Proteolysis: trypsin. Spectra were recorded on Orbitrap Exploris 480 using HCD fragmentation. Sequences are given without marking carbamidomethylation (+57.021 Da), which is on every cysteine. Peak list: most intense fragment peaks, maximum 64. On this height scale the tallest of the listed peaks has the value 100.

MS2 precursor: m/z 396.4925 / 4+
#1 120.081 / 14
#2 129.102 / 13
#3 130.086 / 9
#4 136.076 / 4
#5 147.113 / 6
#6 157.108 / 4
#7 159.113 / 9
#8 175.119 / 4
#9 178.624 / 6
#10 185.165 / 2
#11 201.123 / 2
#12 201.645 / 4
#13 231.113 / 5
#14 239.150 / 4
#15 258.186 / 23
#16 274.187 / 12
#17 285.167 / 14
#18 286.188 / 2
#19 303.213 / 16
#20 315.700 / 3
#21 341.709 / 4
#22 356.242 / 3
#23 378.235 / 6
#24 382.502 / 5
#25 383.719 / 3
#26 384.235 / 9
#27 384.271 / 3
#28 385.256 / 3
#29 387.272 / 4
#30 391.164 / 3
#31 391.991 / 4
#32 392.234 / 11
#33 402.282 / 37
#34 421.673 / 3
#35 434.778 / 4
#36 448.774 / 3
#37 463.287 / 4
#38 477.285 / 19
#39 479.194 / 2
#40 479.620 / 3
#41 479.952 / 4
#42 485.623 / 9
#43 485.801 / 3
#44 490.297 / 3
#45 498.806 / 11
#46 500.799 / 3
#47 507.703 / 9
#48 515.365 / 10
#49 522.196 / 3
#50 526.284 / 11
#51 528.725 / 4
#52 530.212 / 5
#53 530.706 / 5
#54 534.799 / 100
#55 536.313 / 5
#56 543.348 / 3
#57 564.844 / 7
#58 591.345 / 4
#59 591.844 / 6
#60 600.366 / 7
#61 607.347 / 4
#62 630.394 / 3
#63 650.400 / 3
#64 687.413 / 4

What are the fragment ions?
  147.113 y1 +K
  303.213 y2 +R
  402.282 y3 +V
  201.645 y3(2+)
  515.365 y4 +L
  258.186 y4(2+)
  630.394 y5 +D
  315.700 y5(2+)
  687.413 y6 +G
  564.844 y10(2+)
  600.366 y11(2+) +A
  285.167 b2 +RQ
  384.235 b3 +V
  341.709 b6(2+) +AAR
  392.234 b7(2+) +T
  448.774 b8(2+) +L
  477.285 b9(2+) +G
  534.799 b10(2+) +D
  591.345 b11(2+) +L
  479.620 b13(3+) +VR
  129.102 y1-H2O
  130.086 y1-NH3
  286.188 y2-NH3
  384.271 y3-H2O
  385.256 y3-NH3
  383.719 b7-NH3(2+)
  526.284 b10-NH3(2+)
  356.242 a3
  391.991 precursor-H2O(4+)
  479.952 b13(3+) M+1

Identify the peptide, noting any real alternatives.
RQVAARTLGDLVRK, probability 99%

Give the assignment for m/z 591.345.
m/z 591.345 is due to b11(2+), that is, the first 11 residues (RQVAARTLGDL), charge 2+.

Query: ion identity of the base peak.
It is b10(2+) at m/z 534.799: the first 10 residues (RQVAARTLGD), charge 2+.